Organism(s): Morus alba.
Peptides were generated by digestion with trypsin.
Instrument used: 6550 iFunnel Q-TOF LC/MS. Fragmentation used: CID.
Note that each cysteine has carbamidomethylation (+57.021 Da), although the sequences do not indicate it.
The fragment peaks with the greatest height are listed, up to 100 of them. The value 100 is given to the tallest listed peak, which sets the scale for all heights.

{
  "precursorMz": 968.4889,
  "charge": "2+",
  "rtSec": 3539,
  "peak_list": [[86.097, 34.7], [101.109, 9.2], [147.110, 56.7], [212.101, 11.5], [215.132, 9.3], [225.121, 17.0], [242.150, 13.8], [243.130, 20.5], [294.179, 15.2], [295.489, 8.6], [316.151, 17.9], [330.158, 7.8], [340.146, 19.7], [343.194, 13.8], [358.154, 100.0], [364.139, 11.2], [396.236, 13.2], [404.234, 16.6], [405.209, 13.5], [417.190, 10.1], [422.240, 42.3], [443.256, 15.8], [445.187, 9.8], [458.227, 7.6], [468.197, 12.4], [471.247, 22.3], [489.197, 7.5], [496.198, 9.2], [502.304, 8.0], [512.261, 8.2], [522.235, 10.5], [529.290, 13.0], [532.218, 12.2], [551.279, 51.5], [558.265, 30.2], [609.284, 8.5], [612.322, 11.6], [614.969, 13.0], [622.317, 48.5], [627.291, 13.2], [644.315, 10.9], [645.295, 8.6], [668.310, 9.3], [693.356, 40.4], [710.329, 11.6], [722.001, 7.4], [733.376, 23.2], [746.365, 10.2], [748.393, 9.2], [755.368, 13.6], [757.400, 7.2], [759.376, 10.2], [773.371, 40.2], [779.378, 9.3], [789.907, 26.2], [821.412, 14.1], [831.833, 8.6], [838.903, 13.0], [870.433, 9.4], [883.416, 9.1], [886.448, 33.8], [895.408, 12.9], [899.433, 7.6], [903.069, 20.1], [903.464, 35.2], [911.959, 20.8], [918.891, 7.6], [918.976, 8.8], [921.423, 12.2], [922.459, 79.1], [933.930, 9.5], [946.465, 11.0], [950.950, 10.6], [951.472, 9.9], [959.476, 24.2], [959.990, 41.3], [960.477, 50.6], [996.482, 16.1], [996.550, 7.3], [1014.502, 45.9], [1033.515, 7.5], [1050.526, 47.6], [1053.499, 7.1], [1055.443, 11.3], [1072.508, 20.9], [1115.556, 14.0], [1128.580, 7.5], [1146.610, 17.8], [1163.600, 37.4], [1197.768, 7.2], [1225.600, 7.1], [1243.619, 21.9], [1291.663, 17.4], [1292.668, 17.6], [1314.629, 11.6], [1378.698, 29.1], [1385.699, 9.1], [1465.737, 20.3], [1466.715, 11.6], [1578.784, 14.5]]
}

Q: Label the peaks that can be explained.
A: 147.11 -> y1 +K, 294.18 -> y2 +F, 422.24 -> y3 +Q, 551.28 -> y4 +E, 622.32 -> y5 +A, 693.36 -> y6 +A, 821.41 -> y7 +Q, 922.46 -> y8 +T, 1050.53 -> y9 +Q, 1163.60 -> y10 +L, 1291.66 -> y11 +Q, 1378.70 -> y12 +S, 1465.74 -> y13 +S, 733.38 -> y13++, 1578.78 -> y14 +L, 789.91 -> y14++, 911.96 -> y16++ +ED, 243.13 -> b2 +IE, 358.15 -> b3 +D, 471.25 -> b4 +L, 773.37 -> b7 +SSQ, 886.45 -> b8 +L, 1014.50 -> b9 +Q, 1115.56 -> b10 +T, 1243.62 -> b11 +Q, 1314.63 -> b12 +A, 1385.70 -> b13 +A, 405.21 -> y3-NH3, 1033.52 -> y9-NH3, 838.90 -> y15-NH3++, 225.12 -> b2-H2O, 340.15 -> b3-H2O, 627.29 -> b6-H2O, 755.37 -> b7-H2O, 996.48 -> b9-H2O, 1225.60 -> b11-H2O, 959.48 -> p-H2O++, 959.99 -> p-NH3++, 242.15 -> int(QL), 316.15 -> int(DLS), 343.19 -> int(LQT), 86.10 -> imm. L/I, 1292.67 -> y11 13C

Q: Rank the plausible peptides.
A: IEDLSSQLQTQAAEQFK [confident]

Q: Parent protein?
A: Nascent polypeptide-associated complex subunit alpha-like protein (L484_002489, W9S3Y1, Morus notabilis), residues 120 to 136.

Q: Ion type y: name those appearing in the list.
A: y1, y2, y3, y4, y5, y6, y7, y8, y9, y10, y11, y12, y13, y14 and y16.